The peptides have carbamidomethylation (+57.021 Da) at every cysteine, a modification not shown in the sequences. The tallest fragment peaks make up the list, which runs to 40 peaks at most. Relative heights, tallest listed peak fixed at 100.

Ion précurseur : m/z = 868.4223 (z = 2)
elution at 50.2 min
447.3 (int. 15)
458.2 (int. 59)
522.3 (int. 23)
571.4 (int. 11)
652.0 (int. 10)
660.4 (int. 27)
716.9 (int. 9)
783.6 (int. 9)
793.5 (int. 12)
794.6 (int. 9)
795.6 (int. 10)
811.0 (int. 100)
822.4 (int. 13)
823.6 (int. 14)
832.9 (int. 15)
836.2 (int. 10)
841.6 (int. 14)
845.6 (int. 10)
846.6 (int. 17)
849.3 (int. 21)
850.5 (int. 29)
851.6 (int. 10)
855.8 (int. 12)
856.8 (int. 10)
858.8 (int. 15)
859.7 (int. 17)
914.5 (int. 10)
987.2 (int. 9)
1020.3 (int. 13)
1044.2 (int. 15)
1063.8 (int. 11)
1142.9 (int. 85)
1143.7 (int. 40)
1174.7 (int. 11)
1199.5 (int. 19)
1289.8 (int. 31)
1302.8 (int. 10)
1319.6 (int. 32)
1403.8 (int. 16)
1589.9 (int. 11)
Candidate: N(+0.98)GMLPIRMPYDNWK
Conf.: 98%
PTMs: deamidation on N1
Molecular formula: C78H118N20O21S2
Calculated mass: 1734.8222 Da
Mass error: +4.5 ppm
Share of listed intensity explained: 38%
Bond coverage: 9 of 13
Species: Bacillus subtilis
Neutral mass: 1734.830 Da
Peak assignments:
447.3 (int. 15) (y3)
458.2 (int. 59) (unassigned)
522.3 (int. 23) (unassigned)
571.4 (int. 11) (unassigned)
652.0 (int. 10) (unassigned)
660.4 (int. 27) (y10(2+))
716.9 (int. 9) (y11(2+))
783.6 (int. 9) (b7)
793.5 (int. 12) (unassigned)
794.6 (int. 9) (unassigned)
795.6 (int. 10) (b13(2+))
811.0 (int. 100) (y13(2+))
822.4 (int. 13) (y6)
823.6 (int. 14) (unassigned)
832.9 (int. 15) (unassigned)
836.2 (int. 10) (unassigned)
841.6 (int. 14) (unassigned)
845.6 (int. 10) (unassigned)
846.6 (int. 17) (unassigned)
849.3 (int. 21) (unassigned)
850.5 (int. 29) (unassigned)
851.6 (int. 10) (unassigned)
855.8 (int. 12) (unassigned)
856.8 (int. 10) (unassigned)
858.8 (int. 15) (unassigned)
859.7 (int. 17) (prec-H2O(2+))
914.5 (int. 10) (b8)
987.2 (int. 9) (unassigned)
1020.3 (int. 13) (unassigned)
1044.2 (int. 15) (unassigned)
1063.8 (int. 11) (unassigned)
1142.9 (int. 85) (unassigned)
1143.7 (int. 40) (unassigned)
1174.7 (int. 11) (b10)
1199.5 (int. 19) (unassigned)
1289.8 (int. 31) (b11)
1302.8 (int. 10) (unassigned)
1319.6 (int. 32) (y10)
1403.8 (int. 16) (b12)
1589.9 (int. 11) (b13)

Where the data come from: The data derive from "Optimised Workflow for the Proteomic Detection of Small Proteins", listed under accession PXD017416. Organism: Bacillus subtilis subsp. subtilis str. 168. Protein digestion was performed with trypsin. Peptide fragmentation: CID. Low-resolution MS/MS; allow 0.5 m/z on fragment masses.